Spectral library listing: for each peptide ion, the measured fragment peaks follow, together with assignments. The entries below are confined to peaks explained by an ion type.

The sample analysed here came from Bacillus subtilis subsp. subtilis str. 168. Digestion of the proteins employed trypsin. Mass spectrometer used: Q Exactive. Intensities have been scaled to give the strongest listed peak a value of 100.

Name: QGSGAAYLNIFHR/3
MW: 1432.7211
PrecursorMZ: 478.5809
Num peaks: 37
101.07 8 a1
110.07 12 immonium H
112.09 3 immonium R-NH3
120.08 23 immonium F
129.07 7 internal GA
136.08 100 immonium Y
145.06 7 internal GS
158.09 6 a2
168.08 5 b2-H2O
169.06 8 b2-NH3
175.12 47 y1
186.09 5 b2
200.10 5 internal GAA
200.14 8 internal LN-CO
207.11 14 internal AY-CO
216.10 7 internal SGA
228.13 9 internal LN
235.11 10 internal AY
256.09 8 b3-NH3
287.14 4 internal SGAA
295.15 5 y2-NH3
312.18 19 y2
313.11 21 b4-NH3
383.17 8 b5-H2O
384.15 14 b5-NH3
442.22 4 y3-NH3
454.20 26 b6-H2O
455.19 13 b6-NH3
459.25 44 y3
572.33 20 y4
617.27 18 b7-H2O
669.34 6 y5-NH3
686.37 57 y5
782.43 4 y6-NH3
799.46 22 y6
844.39 5 b9-H2O
962.52 7 y7
Certainty: 99%

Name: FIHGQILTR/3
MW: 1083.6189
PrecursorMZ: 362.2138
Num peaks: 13
101.07 7 immonium Q
110.07 42 immonium H
120.08 100 immonium F
158.09 5 y1-NH3
175.12 50 y1
195.09 5 internal HG
215.14 6 internal LT
251.15 15 internal IH
276.17 43 y2
389.25 51 y3
398.22 10 b3
583.30 7 b5
687.41 6 y6
Certainty: 99%